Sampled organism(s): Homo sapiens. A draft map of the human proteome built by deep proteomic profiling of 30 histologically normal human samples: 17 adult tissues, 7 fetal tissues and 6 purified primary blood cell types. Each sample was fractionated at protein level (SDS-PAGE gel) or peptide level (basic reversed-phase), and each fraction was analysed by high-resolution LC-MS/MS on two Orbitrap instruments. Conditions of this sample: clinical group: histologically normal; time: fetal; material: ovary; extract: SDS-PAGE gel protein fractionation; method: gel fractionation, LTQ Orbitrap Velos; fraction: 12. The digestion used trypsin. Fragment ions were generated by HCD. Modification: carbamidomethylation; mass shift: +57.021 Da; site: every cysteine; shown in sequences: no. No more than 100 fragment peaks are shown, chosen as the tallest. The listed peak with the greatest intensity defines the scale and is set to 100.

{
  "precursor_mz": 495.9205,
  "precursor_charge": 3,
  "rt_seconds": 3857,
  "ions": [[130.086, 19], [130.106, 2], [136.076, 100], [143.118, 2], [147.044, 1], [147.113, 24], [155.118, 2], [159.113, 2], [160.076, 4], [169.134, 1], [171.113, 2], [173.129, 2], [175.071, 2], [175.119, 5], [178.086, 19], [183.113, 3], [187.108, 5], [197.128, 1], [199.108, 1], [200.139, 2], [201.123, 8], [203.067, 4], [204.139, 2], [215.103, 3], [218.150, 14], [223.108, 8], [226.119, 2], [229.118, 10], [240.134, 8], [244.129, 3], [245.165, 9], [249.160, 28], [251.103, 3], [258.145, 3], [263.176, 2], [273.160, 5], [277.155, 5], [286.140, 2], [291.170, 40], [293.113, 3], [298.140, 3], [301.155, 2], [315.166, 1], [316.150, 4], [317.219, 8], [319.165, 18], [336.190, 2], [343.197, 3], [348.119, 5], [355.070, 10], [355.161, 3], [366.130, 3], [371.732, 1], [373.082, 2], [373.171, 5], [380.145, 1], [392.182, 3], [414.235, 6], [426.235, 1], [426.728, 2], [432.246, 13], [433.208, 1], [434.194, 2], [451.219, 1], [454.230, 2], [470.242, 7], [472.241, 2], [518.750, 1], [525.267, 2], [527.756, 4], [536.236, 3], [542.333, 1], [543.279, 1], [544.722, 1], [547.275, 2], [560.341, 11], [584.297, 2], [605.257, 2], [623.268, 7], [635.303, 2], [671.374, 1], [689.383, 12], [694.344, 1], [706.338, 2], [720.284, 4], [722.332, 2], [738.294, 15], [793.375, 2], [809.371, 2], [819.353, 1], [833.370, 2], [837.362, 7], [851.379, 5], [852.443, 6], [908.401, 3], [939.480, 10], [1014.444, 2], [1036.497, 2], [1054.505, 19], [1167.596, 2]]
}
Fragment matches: 147.113 = y1, 218.150 = y2, 317.219 = y3, 159.113 = y3 2+, 560.341 = y5, 689.383 = y6, 852.443 = y7, 426.728 = y7 2+, 939.480 = y8, 470.242 = y8 2+, 1167.596 = y10, 584.297 = y10 2+, 319.165 = b2, 432.246 = b3, 547.275 = b4, 1054.505 = b8, 527.756 = b8 2+, 130.086 = y1-NH3, 200.139 = y2-H2O, 201.123 = y2-NH3, 542.333 = y5-H2O, 671.374 = y6-H2O, 336.190 = y6-H2O 2+, 301.155 = b2-H2O, 414.235 = b3-H2O, 908.401 = b7-H2O, 1036.497 = b8-H2O, 518.750 = b8-H2O 2+, 291.170 = a2, 143.118 = int VA-CO, 171.113 = int VA, 175.071 = int DS-CO, 187.108 = int DV-CO, 203.067 = int DS, 215.103 = int DV, 223.108 = int SY-CO, 229.118 = int ID, 240.134 = int EK-H2O, 244.129 = int KD, 249.160 = int YI-CO, 251.103 = int SY, 258.145 = int EK, 277.155 = int YI, 286.140 = int DVA, 293.113 = int YE, 298.140 = int IDS-H2O, 316.150 = int IDS, 343.197 = int KDV, 348.119 = int DSY-H2O, 355.161 = int EKD-H2O, 366.130 = int DSY, 373.171 = int EKD, 380.145 = int SYE, 392.182 = int YID, 472.241 = int EKDV, 536.236 = int YEKD, 136.076 = Y immonium
Proposed peptide: (ac)-LYIDSYEKDVAK, confident
Modified residues: acetylation on the N-terminus; Monoisotopic mass: 1484.7399 Da; Share of listed intensity explained: 76%; Protein match: Phosphoglucomutase-1 (PGM1, P36871); Residues: 516-527; Protein's organism: Homo sapiens